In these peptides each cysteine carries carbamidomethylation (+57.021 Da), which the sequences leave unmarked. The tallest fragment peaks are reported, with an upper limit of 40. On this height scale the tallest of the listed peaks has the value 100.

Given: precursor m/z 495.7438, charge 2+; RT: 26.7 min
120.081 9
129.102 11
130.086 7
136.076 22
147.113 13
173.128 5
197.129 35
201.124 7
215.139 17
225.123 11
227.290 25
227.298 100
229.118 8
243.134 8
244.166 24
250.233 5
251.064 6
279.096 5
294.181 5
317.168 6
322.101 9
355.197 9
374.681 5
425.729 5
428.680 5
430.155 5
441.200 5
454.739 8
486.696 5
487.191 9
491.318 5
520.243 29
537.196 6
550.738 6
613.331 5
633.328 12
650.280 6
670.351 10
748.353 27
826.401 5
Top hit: ELDIM[Oxidation]EPK
Confidence: 99%
Theoretical neutral mass: 989.4739 Da
Mass error: -0.9 ppm
Bond coverage: 5 of 7
From protein: 26S proteasome non-ATPase regulatory subunit 2 (PSMD2, Q13200)
Residues: 336-343
Order taken from the database: E1-L2, M5-E6
Peaks accounted for:
m/z 147.113: y1
m/z 244.166: y2
m/z 520.243: y4
m/z 633.328: y5
m/z 317.168: y5++
m/z 748.353: y6
m/z 374.681: y6++
m/z 243.134: b2
m/z 129.102: y1-H2O
m/z 130.086: y1-NH3
m/z 355.197: y3-H2O
m/z 225.123: b2-H2O
m/z 215.139: a2

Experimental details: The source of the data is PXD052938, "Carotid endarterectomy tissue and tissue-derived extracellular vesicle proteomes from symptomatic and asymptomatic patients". The sample derives from Homo sapiens. The digesting enzyme was trypsin. MS2 spectra: HCD, acquired on Orbitrap Exploris 480.